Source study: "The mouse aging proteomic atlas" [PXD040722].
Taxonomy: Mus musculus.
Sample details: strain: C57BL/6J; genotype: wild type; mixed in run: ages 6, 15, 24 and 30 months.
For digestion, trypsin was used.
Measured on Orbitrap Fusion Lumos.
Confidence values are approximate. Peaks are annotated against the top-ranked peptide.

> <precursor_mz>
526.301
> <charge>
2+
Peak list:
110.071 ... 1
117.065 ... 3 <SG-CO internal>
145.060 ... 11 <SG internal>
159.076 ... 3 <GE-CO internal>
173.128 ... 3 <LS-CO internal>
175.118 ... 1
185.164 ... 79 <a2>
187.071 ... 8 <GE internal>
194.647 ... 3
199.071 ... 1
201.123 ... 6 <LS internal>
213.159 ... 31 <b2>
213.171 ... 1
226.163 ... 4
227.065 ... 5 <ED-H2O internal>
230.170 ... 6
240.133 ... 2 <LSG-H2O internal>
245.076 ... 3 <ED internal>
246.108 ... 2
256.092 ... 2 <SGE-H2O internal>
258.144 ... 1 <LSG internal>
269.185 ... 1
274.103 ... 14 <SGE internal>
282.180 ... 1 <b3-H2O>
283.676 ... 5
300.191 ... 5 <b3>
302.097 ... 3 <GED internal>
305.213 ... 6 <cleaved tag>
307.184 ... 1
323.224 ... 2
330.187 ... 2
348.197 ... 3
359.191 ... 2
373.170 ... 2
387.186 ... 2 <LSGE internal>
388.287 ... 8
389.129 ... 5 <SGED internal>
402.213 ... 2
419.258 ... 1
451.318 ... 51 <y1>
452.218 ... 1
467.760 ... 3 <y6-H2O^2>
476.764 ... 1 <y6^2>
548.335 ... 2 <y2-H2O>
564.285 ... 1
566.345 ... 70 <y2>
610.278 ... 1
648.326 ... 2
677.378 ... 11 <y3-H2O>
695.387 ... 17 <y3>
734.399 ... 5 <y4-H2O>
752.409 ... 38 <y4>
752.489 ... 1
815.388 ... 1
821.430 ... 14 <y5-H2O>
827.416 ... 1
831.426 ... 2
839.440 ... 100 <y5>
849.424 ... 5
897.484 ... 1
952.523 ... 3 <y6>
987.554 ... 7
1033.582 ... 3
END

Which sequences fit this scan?
VLSGEDK(+304.21) (99%)

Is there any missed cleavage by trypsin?
No site was missed.